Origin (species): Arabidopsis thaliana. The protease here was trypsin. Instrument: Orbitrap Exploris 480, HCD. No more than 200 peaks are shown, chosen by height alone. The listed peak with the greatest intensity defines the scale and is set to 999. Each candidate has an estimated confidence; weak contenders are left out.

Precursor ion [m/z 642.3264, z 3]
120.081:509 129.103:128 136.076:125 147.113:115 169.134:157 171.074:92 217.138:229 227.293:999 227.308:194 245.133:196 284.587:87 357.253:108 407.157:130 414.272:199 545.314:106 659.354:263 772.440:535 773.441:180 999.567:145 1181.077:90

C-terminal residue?
Lysine, K.

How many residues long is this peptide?
16 amino acid residues.

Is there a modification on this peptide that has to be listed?
No, none to report.

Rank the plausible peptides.
IMYDQFQNILNMGPLK
Match probability: 99%
Lower-ranked matches: none

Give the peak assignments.
120.081: imm F, 129.103: y1-H2O, 136.076: imm Y, 147.113: y1, 217.138: a2, 245.133: b2, 357.253: y3, 407.157: internal-YDQ, 414.272: y4, 545.314: y5, 659.354: y6, 772.440: y7, 773.441: y7 13C, 999.567: y9

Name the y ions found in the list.
y1, y3, y4, y5, y6, y7 and y9.

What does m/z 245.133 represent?
The peak at m/z 245.133 comes from b2, that is, the first 2 residues (IM), charge 1+.

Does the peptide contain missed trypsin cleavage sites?
No site was missed.